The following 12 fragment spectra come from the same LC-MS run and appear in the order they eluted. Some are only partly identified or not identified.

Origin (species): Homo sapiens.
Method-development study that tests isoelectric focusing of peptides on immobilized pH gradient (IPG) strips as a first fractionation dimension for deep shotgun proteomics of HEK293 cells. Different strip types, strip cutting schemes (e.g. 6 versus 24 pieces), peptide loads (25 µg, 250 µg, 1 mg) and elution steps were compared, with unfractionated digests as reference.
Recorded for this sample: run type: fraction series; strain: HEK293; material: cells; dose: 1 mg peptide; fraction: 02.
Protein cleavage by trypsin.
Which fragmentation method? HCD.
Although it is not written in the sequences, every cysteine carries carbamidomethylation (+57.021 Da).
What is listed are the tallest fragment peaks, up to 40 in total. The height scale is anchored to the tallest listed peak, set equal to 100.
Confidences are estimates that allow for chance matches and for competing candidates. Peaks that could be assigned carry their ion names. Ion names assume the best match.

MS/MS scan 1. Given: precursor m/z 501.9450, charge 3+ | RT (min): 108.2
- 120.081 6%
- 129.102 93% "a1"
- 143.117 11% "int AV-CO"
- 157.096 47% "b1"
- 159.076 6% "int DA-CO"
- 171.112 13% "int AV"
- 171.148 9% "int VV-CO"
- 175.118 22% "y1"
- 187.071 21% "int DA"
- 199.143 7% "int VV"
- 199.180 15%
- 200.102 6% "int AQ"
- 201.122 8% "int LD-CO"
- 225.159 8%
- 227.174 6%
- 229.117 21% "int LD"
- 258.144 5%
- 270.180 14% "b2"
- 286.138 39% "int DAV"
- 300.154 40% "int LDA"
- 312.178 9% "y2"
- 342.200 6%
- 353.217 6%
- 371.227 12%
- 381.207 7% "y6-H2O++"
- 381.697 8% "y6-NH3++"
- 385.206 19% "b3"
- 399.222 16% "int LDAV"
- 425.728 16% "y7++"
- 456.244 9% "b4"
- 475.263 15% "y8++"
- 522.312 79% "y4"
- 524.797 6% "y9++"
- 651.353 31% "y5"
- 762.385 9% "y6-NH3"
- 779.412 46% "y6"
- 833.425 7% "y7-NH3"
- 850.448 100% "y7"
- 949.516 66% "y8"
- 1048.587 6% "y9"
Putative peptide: [Carbamyl]-ILDAVVAQEPLHR 99%

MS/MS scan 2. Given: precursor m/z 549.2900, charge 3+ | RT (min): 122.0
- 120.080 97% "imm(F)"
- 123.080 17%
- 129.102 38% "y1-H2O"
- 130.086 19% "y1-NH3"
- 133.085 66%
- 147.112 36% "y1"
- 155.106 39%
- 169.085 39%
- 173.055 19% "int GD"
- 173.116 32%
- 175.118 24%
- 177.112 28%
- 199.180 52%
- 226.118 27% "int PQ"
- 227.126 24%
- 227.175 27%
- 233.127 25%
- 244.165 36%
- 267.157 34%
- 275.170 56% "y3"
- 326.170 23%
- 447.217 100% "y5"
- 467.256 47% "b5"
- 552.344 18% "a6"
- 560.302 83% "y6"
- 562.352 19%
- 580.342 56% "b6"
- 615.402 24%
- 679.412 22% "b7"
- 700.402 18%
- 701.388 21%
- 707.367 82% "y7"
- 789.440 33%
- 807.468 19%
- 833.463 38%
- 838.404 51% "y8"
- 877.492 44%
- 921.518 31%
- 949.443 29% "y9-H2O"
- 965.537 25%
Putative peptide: LAGPQLVQ[Deamidated]MFIGDGAK 50% or LAGPQLVQMFIGDGAK at M+1 50%

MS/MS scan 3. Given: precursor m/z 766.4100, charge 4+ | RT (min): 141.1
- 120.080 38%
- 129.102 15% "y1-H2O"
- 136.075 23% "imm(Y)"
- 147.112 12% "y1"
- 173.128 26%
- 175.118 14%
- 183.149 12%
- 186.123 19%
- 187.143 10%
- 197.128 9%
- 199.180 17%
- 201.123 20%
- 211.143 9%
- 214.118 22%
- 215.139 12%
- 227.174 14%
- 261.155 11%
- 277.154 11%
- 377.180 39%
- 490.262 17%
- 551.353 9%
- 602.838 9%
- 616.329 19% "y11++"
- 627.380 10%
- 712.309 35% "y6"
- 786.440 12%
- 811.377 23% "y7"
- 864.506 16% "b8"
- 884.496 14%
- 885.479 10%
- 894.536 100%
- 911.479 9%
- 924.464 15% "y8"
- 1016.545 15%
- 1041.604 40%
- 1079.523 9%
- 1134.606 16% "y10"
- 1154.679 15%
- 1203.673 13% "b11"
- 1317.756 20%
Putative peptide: ALSHILQTPIEIIQ[Deamidated]ADSPPIIVGEEYSK 40% or ALSHILQ[Deamidated]TPIEIIQADSPPIIVGEEYSK 30% or ALSHILQTPIEIIQADSPPIIVGEEYSK at M+1 20%

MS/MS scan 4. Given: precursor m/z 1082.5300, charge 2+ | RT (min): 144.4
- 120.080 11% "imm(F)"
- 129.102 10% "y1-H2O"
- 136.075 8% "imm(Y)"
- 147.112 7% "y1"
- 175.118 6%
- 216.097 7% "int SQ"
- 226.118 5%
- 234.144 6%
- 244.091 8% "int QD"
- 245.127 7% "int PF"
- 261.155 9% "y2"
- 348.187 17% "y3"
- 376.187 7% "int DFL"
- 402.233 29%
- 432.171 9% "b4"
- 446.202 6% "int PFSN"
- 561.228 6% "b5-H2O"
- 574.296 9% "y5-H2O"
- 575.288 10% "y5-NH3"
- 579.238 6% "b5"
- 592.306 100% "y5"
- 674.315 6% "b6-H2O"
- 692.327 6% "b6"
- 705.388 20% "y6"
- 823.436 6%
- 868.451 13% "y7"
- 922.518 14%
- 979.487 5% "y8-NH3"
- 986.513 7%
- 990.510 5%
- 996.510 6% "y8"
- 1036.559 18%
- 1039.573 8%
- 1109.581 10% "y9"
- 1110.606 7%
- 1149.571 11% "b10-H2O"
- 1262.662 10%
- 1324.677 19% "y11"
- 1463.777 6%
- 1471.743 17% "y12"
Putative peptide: TSQDFLFSQLQYLPFSNK at M+1 90%

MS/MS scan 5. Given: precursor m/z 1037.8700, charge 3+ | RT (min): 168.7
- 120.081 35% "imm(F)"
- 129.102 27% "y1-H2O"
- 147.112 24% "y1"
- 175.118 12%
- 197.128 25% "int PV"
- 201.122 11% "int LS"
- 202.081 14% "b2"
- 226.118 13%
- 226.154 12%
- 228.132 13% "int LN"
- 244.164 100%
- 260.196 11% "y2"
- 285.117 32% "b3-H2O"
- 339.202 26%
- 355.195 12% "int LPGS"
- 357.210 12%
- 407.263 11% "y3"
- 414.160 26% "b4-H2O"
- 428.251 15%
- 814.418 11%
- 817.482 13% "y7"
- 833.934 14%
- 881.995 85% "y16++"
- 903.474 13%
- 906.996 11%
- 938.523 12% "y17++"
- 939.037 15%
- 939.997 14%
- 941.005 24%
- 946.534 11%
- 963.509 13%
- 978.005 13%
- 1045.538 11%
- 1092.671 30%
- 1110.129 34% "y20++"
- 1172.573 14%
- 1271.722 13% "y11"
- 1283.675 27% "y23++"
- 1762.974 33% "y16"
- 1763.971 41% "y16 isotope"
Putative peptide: NSTELSEMFPVLPGSHLLLNNPALEFIK at M+1 90%

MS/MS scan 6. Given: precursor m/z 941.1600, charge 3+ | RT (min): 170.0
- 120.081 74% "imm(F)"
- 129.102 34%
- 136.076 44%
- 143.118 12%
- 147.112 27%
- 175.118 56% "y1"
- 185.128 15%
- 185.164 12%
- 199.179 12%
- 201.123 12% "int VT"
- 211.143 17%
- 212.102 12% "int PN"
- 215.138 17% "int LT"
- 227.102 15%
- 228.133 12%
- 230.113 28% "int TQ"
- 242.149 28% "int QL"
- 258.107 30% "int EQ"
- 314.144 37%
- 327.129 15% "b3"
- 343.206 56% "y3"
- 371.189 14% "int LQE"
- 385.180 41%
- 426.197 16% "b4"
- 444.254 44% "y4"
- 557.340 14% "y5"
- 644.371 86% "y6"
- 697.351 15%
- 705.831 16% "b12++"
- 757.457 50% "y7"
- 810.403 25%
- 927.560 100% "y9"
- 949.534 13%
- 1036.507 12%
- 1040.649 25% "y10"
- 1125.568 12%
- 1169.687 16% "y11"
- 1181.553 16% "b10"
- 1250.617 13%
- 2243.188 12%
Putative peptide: DPNVTEQHFLTQLQELGILSLTPAR at M+1 40% or DPNVTEQHFLTQLQ[Deamidated]ELGILSLTPAR 40% or DPNVTEQHFLTQ[Deamidated]LQELGILSLTPAR 5%

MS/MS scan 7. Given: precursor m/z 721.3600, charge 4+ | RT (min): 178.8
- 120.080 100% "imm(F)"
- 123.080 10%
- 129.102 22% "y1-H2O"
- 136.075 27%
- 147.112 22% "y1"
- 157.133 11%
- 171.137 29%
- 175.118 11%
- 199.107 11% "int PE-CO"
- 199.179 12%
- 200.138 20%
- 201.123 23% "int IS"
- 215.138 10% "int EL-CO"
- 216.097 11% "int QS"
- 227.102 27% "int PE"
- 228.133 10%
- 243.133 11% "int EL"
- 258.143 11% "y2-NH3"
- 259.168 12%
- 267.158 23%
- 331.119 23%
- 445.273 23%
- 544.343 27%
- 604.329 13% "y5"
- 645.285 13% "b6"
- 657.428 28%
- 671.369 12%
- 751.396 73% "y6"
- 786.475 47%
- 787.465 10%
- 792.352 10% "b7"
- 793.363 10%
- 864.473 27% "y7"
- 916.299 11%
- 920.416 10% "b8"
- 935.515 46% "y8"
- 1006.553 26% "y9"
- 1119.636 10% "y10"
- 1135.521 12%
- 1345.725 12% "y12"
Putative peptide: SPLMSEFQSQISSNPELAAIFESIQK at M+1 85%

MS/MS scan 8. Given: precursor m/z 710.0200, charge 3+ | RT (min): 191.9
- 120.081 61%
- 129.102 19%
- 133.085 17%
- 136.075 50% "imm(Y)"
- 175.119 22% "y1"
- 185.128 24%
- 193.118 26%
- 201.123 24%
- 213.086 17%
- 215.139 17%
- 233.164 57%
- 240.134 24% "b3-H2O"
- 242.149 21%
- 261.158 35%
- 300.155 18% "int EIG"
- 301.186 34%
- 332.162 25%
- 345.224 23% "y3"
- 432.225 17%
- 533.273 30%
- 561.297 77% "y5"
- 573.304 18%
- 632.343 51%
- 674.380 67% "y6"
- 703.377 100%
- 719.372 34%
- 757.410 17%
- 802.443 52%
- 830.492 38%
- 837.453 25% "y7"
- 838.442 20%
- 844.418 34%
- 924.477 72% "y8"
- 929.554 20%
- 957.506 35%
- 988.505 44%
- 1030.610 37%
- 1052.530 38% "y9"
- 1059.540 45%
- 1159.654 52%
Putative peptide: ASVETLTEMLQSYISEIGR at M+1 90%

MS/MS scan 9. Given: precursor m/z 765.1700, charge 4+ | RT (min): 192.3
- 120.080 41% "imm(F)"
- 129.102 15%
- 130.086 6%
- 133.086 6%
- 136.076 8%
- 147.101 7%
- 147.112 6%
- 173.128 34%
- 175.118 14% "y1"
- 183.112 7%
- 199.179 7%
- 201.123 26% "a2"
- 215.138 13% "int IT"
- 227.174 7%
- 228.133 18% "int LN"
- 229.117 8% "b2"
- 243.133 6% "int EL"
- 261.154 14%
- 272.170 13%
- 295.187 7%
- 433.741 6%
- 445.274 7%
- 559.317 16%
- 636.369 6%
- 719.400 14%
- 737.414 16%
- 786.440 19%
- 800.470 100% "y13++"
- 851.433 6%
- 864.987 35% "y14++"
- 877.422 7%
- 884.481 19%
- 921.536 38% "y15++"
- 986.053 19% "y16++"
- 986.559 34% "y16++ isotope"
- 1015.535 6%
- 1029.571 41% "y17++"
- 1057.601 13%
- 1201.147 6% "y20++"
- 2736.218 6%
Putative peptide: EVLNSITELSEIEPNVFLRPFLEVIR at M+1 90%

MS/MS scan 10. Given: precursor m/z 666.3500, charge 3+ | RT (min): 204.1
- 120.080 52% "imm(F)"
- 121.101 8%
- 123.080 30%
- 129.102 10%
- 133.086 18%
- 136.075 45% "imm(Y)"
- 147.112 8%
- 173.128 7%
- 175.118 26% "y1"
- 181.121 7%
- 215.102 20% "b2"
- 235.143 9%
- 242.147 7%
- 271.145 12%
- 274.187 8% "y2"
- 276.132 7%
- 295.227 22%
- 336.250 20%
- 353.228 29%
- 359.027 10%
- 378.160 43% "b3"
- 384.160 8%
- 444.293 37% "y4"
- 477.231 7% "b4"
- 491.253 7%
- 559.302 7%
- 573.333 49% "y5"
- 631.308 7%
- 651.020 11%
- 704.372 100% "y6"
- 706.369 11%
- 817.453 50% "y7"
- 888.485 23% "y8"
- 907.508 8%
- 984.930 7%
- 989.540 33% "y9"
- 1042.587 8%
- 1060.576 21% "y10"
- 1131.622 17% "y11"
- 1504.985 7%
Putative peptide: VDYVLFQ[Deamidated]AATAIMEAVVR 80% or VDYVLFQAATAIMEAVVR at M+1 20%

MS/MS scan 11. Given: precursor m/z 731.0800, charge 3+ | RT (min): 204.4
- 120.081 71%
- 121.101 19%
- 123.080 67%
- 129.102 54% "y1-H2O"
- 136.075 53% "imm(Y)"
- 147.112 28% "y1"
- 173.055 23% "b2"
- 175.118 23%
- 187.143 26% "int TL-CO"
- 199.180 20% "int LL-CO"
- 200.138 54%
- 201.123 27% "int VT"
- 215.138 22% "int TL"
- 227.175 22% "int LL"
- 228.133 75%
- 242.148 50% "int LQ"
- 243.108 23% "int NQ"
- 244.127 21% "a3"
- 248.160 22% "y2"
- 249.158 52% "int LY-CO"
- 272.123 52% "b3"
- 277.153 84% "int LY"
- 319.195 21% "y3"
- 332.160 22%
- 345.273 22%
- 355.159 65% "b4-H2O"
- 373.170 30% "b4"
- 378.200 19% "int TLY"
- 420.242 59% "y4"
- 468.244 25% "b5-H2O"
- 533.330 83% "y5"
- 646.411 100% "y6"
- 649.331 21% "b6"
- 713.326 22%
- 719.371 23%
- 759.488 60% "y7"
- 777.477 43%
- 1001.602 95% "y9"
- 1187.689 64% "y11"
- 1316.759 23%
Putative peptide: DGVTLYLLQSVNQLLLTATK at M+1 85%

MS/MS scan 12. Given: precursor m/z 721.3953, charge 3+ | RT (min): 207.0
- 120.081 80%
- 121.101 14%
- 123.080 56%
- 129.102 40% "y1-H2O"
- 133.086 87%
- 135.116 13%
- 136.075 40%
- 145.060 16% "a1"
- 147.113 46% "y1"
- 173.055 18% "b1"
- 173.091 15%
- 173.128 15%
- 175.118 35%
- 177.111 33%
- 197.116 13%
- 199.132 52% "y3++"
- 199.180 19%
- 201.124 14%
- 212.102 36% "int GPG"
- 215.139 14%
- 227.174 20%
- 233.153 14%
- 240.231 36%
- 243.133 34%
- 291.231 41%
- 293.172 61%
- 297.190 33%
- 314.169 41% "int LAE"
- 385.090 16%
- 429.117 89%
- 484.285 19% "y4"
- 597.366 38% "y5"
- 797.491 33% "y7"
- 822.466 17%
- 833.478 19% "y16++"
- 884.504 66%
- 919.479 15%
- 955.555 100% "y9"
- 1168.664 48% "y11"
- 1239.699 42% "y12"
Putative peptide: [Carbamyl]-EGPGLAELLANVASSILSHIK 99%